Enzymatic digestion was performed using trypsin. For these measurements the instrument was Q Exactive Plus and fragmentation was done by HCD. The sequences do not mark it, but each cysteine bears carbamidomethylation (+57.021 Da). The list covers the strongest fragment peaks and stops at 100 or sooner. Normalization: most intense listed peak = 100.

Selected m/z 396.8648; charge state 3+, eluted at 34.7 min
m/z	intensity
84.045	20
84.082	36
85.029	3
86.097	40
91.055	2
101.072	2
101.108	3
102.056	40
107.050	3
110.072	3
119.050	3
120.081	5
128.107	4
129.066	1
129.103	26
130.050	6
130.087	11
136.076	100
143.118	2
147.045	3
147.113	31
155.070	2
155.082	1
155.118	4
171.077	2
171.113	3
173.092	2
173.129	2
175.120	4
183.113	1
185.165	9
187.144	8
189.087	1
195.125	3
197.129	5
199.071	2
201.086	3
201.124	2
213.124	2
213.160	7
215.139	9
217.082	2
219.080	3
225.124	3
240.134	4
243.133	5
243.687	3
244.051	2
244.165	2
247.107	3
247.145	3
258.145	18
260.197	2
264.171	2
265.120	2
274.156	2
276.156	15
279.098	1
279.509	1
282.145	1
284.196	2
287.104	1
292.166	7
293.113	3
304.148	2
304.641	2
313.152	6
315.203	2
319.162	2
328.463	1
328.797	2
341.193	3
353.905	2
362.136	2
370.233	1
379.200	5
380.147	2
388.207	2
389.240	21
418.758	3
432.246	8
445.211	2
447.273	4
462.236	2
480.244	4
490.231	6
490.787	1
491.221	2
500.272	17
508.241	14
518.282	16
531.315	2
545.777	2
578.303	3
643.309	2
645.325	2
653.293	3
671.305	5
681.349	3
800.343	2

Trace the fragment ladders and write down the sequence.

Precursor at m/z 396.8648 and 3+, hence neutral mass 1187.573 Da.

Here is the y series, read from the C-terminus and starting from water plus a proton (19.018):
y1 147.113: +128.095 = K
y2 276.156: +129.043 = E
y3 389.240: +113.084 = L/I
y4 518.282: +129.042 = E
y5 681.349: +163.067 = Y
What is left from the last y ion to MH+: 507.23 = residues not identified by this step

b fragments, read from the N-terminus, starting with one proton (1.007):
b2 292.166: +291.159 = a gap (could be K + Y, in either order)
b3 379.200: +87.034 = S
b4 508.241: +129.041 = E
b5 671.305: +163.064 = Y
b6 800.343: +129.038 = E
From the final b ion to the full peptide (MH+, water subtracted): 370.23 = residues not identified by this step

Reading, N- to C-terminus: <291.159>SEYELEK (unresolved stretches are given as masses). Mass does not tell L from I, so L stands for either.

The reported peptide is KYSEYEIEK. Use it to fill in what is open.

KY weighs 291.158, for the gap of 291.159.
Calculated mass 1187.571 Da; observed 1187.573 Da.

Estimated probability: 0.99
Peak labels: 84.045 is immonium E-H2O, 84.082 is immonium K-NH3, 86.097 is immonium L/I, 101.108 is a1, 102.056 is immonium E, 129.103 is y1-H2O, 130.087 is y1-NH3, 136.076 is immonium Y, 147.113 is y1, 189.087 is int SE-CO, 195.125 is y3 2+, 199.071 is int SE-H2O, 215.139 is int EI-CO, 217.082 is int SE, 225.124 is int EI-H2O, 243.133 is int EI, 258.145 is y2-H2O, 264.171 is a2, 265.120 is int EY-CO, 274.156 is b2-H2O, 276.156 is y2, 292.166 is b2, 293.113 is int EY, 362.136 is int YSE-H2O, 379.200 is b3, 380.147 is int YSE, 389.240 is y3, 480.244 is a4, 490.231 is b4-H2O, 500.272 is y4-H2O, 508.241 is b4, 518.282 is y4, 643.309 is a5, 653.293 is b5-H2O, 671.305 is b5, 681.349 is y5, 800.343 is b6